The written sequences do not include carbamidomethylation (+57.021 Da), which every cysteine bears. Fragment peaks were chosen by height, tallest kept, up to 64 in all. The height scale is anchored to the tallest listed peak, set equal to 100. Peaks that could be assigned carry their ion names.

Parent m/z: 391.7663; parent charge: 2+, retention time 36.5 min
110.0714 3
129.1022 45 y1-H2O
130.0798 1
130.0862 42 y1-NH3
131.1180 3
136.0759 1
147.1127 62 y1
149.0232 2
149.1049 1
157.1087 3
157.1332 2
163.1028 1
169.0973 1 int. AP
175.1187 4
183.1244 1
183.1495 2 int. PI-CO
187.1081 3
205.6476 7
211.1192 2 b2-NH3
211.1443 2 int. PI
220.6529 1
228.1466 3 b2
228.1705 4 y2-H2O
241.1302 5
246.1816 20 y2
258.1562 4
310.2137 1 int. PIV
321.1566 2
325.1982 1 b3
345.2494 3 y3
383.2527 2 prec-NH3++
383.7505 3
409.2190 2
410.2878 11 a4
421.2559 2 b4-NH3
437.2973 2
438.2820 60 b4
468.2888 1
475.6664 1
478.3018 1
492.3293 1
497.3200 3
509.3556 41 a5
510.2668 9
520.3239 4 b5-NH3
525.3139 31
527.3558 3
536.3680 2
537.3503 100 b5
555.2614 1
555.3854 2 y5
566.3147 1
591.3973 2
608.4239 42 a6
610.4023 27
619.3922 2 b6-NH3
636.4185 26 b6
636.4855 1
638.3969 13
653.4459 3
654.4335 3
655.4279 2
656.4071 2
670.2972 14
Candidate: RAPIVVK (confidence 0.98)
Calculated mass: 781.5174 Da
Precursor error: +0.8 ppm
Cleavages seen: 5 of 6
Taxon: Dehalobacter restrictus
Observed mass: 781.518 Da
Residues the ladder does not order: R1-A2

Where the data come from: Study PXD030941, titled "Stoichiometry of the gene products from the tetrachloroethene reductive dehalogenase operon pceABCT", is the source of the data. Species: Dehalobacter restrictus. Protease used: trypsin. Instrument = Orbitrap Exploris 480; fragmentation = HCD.